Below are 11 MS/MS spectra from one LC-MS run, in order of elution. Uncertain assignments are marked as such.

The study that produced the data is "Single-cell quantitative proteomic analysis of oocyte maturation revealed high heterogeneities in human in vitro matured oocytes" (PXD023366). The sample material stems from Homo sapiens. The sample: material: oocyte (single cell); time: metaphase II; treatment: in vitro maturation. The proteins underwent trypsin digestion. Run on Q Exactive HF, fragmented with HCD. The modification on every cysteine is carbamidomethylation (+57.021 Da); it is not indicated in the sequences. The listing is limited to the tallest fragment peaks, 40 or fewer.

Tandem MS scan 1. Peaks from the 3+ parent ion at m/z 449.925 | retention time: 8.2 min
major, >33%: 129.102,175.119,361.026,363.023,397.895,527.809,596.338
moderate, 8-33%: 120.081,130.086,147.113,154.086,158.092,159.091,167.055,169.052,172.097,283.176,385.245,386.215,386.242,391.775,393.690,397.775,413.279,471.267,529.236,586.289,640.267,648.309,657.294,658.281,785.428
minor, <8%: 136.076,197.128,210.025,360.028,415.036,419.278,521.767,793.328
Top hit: GVHLRPVNQTAR
Probability correct: 0.90
Marked peaks: {"a2": 129.102, "y1-NH3": 158.092, "y1": 175.119, "y10(3+)": 397.895, "y8(2+)": 471.267, "y9(2+)": 527.809, "y10(2+)": 596.338, "y7": 785.428}

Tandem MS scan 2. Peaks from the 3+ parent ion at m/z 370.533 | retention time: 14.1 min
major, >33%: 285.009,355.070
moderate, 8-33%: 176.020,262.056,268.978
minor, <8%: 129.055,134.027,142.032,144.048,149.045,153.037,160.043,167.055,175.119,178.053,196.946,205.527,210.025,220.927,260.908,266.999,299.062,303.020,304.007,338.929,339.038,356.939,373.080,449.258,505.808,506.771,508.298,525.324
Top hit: PDGMALPRPR
Probability correct: 0.60
Marked peaks: {"y1": 175.119, "y8(2+)": 449.258, "y9(2+)": 506.771, "y4-NH3": 508.298, "y4": 525.324}

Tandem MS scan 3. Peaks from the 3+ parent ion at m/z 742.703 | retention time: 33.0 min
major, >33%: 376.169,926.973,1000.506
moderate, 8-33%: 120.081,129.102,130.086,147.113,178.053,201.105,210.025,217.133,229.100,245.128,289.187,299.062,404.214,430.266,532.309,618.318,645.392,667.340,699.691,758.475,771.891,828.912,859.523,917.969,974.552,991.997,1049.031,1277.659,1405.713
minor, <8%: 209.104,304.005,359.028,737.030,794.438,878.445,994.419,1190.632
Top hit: no peptide assigned

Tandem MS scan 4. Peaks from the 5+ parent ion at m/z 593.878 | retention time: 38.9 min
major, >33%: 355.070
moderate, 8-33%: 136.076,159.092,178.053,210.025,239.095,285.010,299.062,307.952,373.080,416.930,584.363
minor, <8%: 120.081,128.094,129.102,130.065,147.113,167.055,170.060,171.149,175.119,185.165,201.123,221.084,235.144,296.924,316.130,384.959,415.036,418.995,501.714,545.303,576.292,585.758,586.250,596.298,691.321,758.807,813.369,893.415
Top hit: WEVISDEHAIDSAGTYHGDSHLQLER
Probability correct: 0.60
Marked peaks: {"Imm-Y": 136.076, "Imm-W": 159.092, "y1": 175.119, "b2": 316.130, "y4": 545.303, "y10(2+)": 596.298, "y22(3+)": 813.369, "y16(2+)": 893.415}

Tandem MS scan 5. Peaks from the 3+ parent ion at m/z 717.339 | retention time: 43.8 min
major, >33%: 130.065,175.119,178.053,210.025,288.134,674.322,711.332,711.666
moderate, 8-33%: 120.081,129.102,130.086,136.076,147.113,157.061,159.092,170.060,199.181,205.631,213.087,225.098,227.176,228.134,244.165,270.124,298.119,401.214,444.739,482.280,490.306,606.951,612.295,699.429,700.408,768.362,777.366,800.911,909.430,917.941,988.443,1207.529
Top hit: EWPDSQAPVTEIMSRPER + a sodium ion in place of a proton (+21.982 Da) (site open)
Probability correct: 0.40
Marked peaks: {"Imm-W": 159.092, "y1": 175.119, "a2": 288.134, "b2-H2O": 298.119, "y3": 401.214, "y7(2+)": 444.739, "y16(3+)": 612.295, "y17(3+)": 674.322, "precursor-H2O(3+)": 711.332, "precursor-NH3(3+)": 711.666, "y14(2+)": 800.911, "y16-NH3(2+)": 909.430, "y16(2+)": 917.941, "b17(2+)": 988.443}

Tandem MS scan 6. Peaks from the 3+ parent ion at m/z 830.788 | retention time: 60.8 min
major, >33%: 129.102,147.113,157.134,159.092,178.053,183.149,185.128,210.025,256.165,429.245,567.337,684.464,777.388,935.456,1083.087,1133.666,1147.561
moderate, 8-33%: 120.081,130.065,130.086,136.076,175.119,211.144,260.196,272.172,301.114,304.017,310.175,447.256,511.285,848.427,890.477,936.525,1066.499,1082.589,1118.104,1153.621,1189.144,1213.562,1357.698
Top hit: IAAAGLDVTSPEPLPTNHPLLTLK + a sodium ion in place of a proton (+21.982 Da) (site open)
Probability correct: 0.40
Marked peaks: {"y1-H2O": 129.102, "y1-NH3": 130.086, "y1": 147.113, "a2": 157.134, "internal-PL-CO": 183.149, "b2": 185.128, "internal-PL": 211.144, "b3": 256.165, "y2": 260.196, "y10(2+)": 567.337, "y6": 684.464, "y20(2+)": 1082.589, "y20(2+) isotope": 1083.087, "y21(2+)": 1118.104, "y10": 1133.666, "b12": 1147.561, "y22(2+)": 1153.621, "y23(2+)": 1189.144, "b14": 1357.698}

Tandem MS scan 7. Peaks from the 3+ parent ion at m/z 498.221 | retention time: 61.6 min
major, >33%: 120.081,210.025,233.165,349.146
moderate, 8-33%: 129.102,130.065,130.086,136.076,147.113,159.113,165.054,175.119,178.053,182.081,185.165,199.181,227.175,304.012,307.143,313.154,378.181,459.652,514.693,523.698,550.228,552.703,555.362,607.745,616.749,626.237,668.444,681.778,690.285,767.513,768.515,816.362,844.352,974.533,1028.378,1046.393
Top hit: LFSVPDFVGDACK with a calcium ion in place of two protons (+37.947 Da); the site is not settled
Probability correct: 0.90
Marked peaks: {"Imm-F": 120.081, "y1-H2O": 129.102, "y1-NH3": 130.086, "y1": 147.113, "a2": 233.165, "y2": 307.143, "y3": 378.181, "y9-H2O(2+)": 514.693, "y9(2+)": 523.698, "y5": 550.228, "y11-H2O(2+)": 607.745, "y11(2+)": 616.749, "y12(2+)": 690.285, "a7": 816.362, "b7": 844.352, "y9-H2O": 1028.378, "y9": 1046.393}

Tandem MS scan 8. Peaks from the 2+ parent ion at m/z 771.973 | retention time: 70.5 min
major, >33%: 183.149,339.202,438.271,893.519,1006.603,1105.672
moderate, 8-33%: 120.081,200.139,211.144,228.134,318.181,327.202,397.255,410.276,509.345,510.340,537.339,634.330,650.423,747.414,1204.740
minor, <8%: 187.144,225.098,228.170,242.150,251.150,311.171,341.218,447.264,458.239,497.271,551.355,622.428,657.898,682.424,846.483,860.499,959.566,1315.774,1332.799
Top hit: PLQVVLPNTALHLK
Probability correct: 0.99
Marked peaks: {"a2": 183.149, "internal-QV-CO": 200.139, "b2": 211.144, "internal-QV": 228.134, "internal-LQ": 242.150, "internal-LH": 251.150, "internal-QVV": 327.202, "b3": 339.202, "internal-LQV": 341.218, "y3": 397.255, "a4": 410.276, "b4": 438.271, "y8(2+)": 447.264, "internal-PNTAL": 497.271, "a5": 509.345, "y4": 510.340, "b5": 537.339, "a6": 622.428, "internal-PNTALH": 634.330, "b6": 650.423, "y12-H2O(2+)": 657.898, "y6": 682.424, "y8": 893.519, "y9": 1006.603, "y10": 1105.672, "y11": 1204.740, "y12-NH3": 1315.774, "y12": 1332.799}

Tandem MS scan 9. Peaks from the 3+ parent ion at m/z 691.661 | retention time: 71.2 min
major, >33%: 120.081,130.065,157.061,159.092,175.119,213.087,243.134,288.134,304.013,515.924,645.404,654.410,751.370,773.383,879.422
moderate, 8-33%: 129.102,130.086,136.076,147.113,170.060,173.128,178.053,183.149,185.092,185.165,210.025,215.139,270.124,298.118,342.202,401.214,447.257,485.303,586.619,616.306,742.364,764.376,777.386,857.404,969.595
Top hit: EWPDPAAPITEIVSQPER plus a calcium ion in place of two protons (+37.947 Da), site not determined
Probability correct: 0.40
Marked peaks: {"Imm-W": 159.092, "y1": 175.119, "a2": 288.134, "b2-H2O": 298.118, "y3": 401.214, "y16(3+)": 586.619, "y5": 616.306, "y14-H2O(2+)": 764.376, "y14(2+)": 773.383, "y16(2+)": 879.422}

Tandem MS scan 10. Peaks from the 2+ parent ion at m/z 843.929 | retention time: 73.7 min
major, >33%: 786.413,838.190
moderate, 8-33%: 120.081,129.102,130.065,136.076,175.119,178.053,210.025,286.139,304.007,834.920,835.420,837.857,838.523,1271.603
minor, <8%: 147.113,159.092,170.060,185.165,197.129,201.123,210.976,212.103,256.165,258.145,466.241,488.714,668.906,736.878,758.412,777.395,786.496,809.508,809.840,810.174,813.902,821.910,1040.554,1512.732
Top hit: DGLLPENTFIVGYAR + a sodium ion in place of a proton (+21.982 Da) (site open)
Probability correct: 0.40
Marked peaks: {"Imm-F": 120.081, "Imm-Y": 136.076, "y1": 175.119, "a3": 258.145, "b3": 286.139, "y4": 466.241, "y14(2+)": 786.413, "precursor-H2O(2+)": 834.920, "precursor-NH3(2+)": 835.420, "y9": 1040.554, "y11-NH3": 1271.603, "b14": 1512.732}

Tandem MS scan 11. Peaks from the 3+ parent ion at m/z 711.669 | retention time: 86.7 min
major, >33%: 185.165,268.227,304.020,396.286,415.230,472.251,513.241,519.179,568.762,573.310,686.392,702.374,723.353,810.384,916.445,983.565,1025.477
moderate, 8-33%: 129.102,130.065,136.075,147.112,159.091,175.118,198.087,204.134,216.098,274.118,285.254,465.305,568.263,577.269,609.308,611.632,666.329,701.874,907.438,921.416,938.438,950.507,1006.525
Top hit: DWPELQDDIPSILAQAQR with a calcium ion in place of two protons (+37.947 Da); the site is not settled
Probability correct: 0.40
Marked peaks: {"Imm-W": 159.091, "y1": 175.118, "a2": 274.118, "y5": 573.310, "y6": 686.392, "y16-H2O(2+)": 907.438, "y16(2+)": 916.445, "y9": 983.565}